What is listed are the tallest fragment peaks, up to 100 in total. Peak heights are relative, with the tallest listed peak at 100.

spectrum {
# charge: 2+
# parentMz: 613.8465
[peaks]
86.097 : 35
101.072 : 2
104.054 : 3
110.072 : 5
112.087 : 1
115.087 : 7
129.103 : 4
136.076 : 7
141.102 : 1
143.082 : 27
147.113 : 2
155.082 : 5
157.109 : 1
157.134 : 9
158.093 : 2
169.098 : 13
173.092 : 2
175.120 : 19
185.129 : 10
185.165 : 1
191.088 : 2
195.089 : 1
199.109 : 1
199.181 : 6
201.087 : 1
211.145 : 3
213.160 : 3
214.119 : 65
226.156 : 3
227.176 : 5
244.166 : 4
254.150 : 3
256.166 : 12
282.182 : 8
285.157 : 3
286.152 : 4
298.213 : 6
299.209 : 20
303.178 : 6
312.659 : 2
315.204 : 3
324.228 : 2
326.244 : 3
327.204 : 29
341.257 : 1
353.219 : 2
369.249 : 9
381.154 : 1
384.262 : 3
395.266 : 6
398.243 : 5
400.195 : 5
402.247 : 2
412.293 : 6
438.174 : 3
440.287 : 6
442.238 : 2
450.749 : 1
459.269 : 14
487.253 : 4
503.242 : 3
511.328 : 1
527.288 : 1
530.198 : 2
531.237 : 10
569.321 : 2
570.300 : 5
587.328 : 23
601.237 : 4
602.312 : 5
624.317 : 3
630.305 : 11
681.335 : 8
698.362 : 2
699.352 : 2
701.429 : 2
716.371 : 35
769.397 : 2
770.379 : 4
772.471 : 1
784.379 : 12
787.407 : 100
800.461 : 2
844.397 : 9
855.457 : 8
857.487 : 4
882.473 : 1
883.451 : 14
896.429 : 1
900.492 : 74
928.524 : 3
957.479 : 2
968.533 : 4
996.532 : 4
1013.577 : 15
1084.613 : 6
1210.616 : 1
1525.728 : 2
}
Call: AAALLAEQGVQR
Confidence: 99%
Also possible: none
PTMs: none
Molecular formula: C52H91N17O17
Precursor mass error: +0.5 ppm
Backbone bonds with an ion: 10 of 11
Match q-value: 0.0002
Source protein: SnoaL-like domain-containing protein (SRIMR7_02430, A0ABY3YUI3)
Precursor neutral mass: 1225.678 Da
Fragment matches: 175.120 y1 +R; 303.178 y2 +Q; 402.247 y3 +V; 459.269 y4 +G; 587.328 y5 +Q; 716.371 y6 +E; 787.407 y7 +A; 900.492 y8 +L; 450.749 y8²⁺; 1013.577 y9 +L; 1084.613 y10 +A; 143.082 b2 +AA; 214.119 b3 +A; 327.204 b4 +L; 440.287 b5 +L; 511.328 b6 +A; 157.109 y1-H2O; 158.093 y1-NH3; 286.152 y2-NH3; 442.238 y4-NH3; 570.300 y5-NH3; 698.362 y6-H2O; 769.397 y7-H2O; 770.379 y7-NH3; 882.473 y8-H2O; 569.321 y11-H2O²⁺; 115.087 a2; 299.209 a4; 412.293 a5; 157.134 internal AL-CO; 173.092 internal AE-CO; 185.129 internal AL; 199.181 internal LL-CO; 201.087 internal AE; 227.176 internal LL; 256.166 internal AAL; 285.157 internal QGV; 298.213 internal ALL; 369.249 internal AALL; 86.097 immonium L/I; 101.072 immonium Q; 112.087 immonium R-NH3

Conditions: The sample under study is from Streptomyces rimosus subsp. rimosus. Conditions of this sample: material: cells. Digestion enzyme: trypsin. Acquisition was done on Q Exactive HF. Fragment peaks have been charge-reduced to 1+ wherever their charge could be determined.